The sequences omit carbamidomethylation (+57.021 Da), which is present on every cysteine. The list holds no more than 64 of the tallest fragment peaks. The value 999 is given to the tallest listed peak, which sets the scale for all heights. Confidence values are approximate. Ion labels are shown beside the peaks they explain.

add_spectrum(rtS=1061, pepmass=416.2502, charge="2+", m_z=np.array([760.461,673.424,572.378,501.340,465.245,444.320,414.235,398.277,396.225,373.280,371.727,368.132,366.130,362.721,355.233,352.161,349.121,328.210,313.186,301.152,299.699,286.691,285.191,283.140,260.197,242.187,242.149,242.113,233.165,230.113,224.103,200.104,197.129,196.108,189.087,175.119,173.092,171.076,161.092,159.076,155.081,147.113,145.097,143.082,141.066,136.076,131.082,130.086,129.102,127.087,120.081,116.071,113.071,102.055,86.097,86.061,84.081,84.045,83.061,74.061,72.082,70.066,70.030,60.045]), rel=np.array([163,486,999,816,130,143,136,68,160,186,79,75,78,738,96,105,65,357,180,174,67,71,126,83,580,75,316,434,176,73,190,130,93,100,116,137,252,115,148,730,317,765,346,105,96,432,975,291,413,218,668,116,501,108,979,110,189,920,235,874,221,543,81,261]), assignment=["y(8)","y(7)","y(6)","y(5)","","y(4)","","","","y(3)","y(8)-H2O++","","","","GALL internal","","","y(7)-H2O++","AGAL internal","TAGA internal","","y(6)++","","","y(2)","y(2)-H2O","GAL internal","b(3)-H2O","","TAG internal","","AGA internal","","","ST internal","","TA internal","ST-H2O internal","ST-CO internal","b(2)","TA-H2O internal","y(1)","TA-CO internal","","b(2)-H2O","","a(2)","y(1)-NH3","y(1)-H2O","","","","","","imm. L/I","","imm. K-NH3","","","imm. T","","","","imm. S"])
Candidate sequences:
1. ASTAGALLK (0.99)
Theoretical neutral mass: 830.4862 Da
Mass error: -0.4 ppm
Share of listed intensity explained: 64%
Backbone bonds with an ion: 8 of 8
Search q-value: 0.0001
From protein: Adventurous gliding motility protein CglB (cglB, Q1D7V5)
Residues: 137-145
Protein's organism: Myxococcus xanthus
Neutral mass: 830.486 Da

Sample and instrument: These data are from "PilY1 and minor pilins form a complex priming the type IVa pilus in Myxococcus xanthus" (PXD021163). The specimen is from Myxococcus xanthus DK 1622. Experimental condition: strain: DK1622 derivative. For digestion, trypsin was used. Which instrument? Q Exactive.